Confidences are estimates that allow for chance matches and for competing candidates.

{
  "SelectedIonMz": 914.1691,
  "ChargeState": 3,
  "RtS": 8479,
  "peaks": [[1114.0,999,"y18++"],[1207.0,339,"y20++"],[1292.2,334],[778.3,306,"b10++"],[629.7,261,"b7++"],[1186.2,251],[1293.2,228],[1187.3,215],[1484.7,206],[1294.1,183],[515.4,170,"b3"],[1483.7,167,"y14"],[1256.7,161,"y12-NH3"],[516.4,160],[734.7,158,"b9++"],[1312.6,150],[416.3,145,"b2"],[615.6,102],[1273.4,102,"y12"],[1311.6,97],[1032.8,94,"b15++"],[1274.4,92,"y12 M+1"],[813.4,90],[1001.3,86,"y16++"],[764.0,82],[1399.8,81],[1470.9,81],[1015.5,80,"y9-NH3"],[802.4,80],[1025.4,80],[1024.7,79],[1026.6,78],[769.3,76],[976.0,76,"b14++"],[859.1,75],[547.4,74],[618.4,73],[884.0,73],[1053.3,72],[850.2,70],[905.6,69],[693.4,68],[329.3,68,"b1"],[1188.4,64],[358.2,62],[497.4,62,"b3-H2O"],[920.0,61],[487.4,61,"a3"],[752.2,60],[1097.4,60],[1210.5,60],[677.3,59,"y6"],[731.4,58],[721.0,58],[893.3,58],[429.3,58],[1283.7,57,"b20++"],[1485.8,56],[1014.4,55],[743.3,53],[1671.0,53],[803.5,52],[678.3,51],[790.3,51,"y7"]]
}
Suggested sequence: (+229.16)-VSVPQC(+57.02)K(+229.16)PLSPGEILGC(+57.02)TSPR
Chance of being right: 99%
PTMs: a TMT 6/10/11-plex tag on the N-terminus, carbamidomethylation on C6, a TMT 6/10/11-plex tag on K7 and carbamidomethylation on C17 | Chemical formula: C113[13C]8H204N30[15N]2O35S2 | Theoretical neutral mass: 2739.4817 Da | Precursor mass error: +1.4 ppm | Matched intensity: 46% | Backbone bonds with an ion: 10 of 20 | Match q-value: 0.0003 | From protein: 2-(3-amino-3-carboxypropyl)histidine synthase subunit 1 (DPH1, Q9BZG8) | Residues: 198-218 | Measured neutral mass: 2739.485 Da | Order not fixed by the main ion series: P4-Q5, C6-K7, P8-L9, P11-I14, G16-P20

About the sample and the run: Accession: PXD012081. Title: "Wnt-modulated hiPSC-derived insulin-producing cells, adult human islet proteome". Source species: Homo sapiens. Experimental condition: run type: fraction series; material: hiPSC-derived pancreatic endocrine cells and adult pancreatic islets (mixed in TMT pool); extract: basic pH reversed-phase peptide fraction. The protease used was trypsin. Recorded with CID fragmentation (instrument: Orbitrap Fusion). Fragment tolerance: 0.5 m/z.